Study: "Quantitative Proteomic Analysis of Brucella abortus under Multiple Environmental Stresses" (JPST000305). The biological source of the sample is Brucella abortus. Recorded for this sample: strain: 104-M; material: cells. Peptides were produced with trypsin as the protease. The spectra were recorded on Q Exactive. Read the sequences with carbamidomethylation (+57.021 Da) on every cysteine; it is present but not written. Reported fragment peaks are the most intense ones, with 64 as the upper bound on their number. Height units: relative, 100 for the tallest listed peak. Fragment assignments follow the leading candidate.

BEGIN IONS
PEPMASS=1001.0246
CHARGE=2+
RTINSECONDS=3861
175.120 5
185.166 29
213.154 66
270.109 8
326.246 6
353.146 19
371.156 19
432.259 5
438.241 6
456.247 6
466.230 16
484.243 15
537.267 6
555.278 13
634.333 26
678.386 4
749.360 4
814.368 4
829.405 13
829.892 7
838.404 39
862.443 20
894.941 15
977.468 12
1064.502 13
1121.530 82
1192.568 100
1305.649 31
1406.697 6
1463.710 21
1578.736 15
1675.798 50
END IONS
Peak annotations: 175.120 y1, 185.166 a2, 270.109 internal PDG, 326.246 b3, 371.156 internal PDGT, 432.259 y4, 484.243 internal PDGTI, 555.278 internal PDGTIA, 634.333 y6, 678.386 b7-18, 749.360 y7, 829.405 y17-18^2+, 829.892 y17-17^2+, 838.404 y17^2+, 862.443 y8, 894.941 y18^2+, 977.468 y9, 1064.502 y10, 1121.530 y11, 1192.568 y12, 1305.649 y13, 1406.697 y14, 1463.710 y15, 1578.736 y16, 1675.798 y17
Possible sequences:
1) LVLPDGTIAGSDLDMASAVR (0.99)
Mods: none
Formula: C85H145N23O30S
Bonds covered: 15 of 19
From protein: NagA, N-acetylglucosamine-6-phosphate deacetylase (nagA, Q579D0)
Species: Brucella abortus
Neutral mass: 2000.035 Da
Order taken from the database: L1-V2, M15-A16, S17-V19